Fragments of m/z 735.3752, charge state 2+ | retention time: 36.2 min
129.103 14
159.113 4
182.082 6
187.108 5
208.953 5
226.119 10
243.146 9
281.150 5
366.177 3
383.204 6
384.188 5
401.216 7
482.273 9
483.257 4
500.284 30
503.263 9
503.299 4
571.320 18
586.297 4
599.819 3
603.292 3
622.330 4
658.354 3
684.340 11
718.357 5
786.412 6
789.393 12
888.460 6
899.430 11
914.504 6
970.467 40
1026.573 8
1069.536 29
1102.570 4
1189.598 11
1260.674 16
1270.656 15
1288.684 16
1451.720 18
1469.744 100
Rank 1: GTNKVASQKGMSVY, probability 0.99
Elemental formula: C62H104N18O21S; Calculated mass: 1468.7344 Da; Precursor error: +1.0 ppm; Matched intensity: 72%; Backbone bonds with an ion: 9 of 13; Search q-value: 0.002; Source protein: Calponin-3 (CNN3, Q15417); Position in protein: 248-261; Taxon: Homo sapiens; Measured neutral mass: 1468.736 Da; Order not shown by the fragments: G1-K4, G10-M11
Fragment assignments:
SV-CO internal 159.11
y1 182.08
SV internal 187.11
NK internal 243.15
y2 281.15
b4-H2O 383.20
b4-NH3 384.19
b4 401.22
b5-H2O 482.27
b5-NH3 483.26
b5 500.28
b6 571.32
b12-H2O++ 586.30
b7 658.35
y6 684.34
b8 786.41
y8 899.43
b9 914.50
y9 970.47
y10 1069.54
b11 1102.57
b12 1189.60
b13-H2O 1270.66
parent 1469.74

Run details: This sample is of Homo sapiens origin. Survey of the MHC class I immunopeptidome of primary high-grade serous ovarian cancer tumors to find tumor-specific antigens, including those from non-exonic and aberrantly expressed sequences. Each tumor was analysed separately, with some tumors injected twice; there are no treatment or control groups. Measurement was carried out with no protease digestion. The measurements were made on Q Exactive HF.